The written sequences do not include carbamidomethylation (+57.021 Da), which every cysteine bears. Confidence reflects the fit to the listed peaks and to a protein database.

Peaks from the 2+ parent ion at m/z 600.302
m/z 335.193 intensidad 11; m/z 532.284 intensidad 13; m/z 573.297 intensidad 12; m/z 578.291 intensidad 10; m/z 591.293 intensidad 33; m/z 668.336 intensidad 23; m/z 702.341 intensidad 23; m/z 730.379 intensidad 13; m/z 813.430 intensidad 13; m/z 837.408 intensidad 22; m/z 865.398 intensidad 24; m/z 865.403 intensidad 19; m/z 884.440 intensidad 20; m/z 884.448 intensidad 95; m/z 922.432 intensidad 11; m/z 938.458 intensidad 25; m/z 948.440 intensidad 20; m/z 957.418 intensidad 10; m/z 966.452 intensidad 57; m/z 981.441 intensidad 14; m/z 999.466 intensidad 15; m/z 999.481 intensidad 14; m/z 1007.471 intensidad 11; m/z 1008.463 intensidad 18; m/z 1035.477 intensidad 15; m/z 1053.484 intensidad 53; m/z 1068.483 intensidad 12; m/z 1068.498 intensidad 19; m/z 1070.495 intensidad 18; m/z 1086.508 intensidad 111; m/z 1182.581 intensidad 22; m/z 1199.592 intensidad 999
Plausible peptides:
* LSDTREYTSK (high, 99%)
Mods: none
Formula: C50H82N14O20
Monoisotopic mass: 1198.5830 Da
Bonds covered: 8 of 9
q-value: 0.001
Fragment matches: {"335.193": "y3", "573.297": "b5", "591.293": "precursor-H2O^2+", "702.341": "b6", "837.408": "a7", "865.403": "b7", "884.448": "y7", "938.458": "a8", "948.440": "b8-H2O", "966.452": "b8", "999.481": "y8", "1035.477": "b9-H2O", "1053.484": "b9", "1068.498": "y9-H2O", "1086.508": "y9", "1199.592": "precursor"}

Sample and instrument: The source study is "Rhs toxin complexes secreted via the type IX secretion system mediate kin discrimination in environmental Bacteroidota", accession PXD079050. The sample under study is from Chryseobacterium nematophagum. Recorded for this sample: material: culture supernatant (secreted proteins); genotype: wild type; time: overnight culture; extract: TCA precipitation. Enzyme used for proteolysis: trypsin. Which instrument? timsTOF HT.